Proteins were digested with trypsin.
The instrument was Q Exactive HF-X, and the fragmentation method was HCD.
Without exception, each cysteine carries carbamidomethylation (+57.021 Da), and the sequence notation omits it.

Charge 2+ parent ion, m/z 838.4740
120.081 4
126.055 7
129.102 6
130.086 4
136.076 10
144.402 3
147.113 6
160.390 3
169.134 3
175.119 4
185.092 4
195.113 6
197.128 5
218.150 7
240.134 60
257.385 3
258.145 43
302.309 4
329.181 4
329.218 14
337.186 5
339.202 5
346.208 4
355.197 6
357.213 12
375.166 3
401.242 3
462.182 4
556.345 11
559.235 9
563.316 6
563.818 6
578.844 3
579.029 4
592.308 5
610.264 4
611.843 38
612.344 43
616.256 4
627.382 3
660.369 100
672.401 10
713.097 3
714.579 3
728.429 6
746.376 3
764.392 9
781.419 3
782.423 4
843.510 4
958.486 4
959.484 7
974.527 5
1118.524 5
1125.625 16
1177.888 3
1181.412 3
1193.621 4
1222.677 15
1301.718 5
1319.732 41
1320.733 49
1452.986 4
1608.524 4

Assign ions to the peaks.
- y1-H2O, 129.102
- y1-NH3, 130.086
- y1, 147.113
- int(VP-CO), 169.134
- int(PS), 185.092
- int(PP), 195.113
- int(VP), 197.128
- y2, 218.150
- b3-H2O, 240.134
- b3, 258.145
- y3-NH3, 329.181
- a4, 329.218
- b4-H2O, 339.202
- y3, 346.208
- b4, 357.213
- y5, 556.345
- y11++, 563.316
- y11++ iso1, 563.818
- int(PPPSNV), 592.308
- y12++, 611.843
- y12++ iso1, 612.344
- y6, 627.382
- y13++, 660.369
- y7, 728.429
- y11, 1125.625
- y12, 1222.677
- y13-H2O, 1301.718
- y13, 1319.732
- y13 iso1, 1320.733

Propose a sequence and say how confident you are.
* ASVVPPPSNVTAPIQAK, 99%

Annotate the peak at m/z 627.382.
What appears at m/z 627.382 is y6, namely the last 6 residues (APIQAK), charge 1+.

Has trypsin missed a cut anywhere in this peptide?
It has none.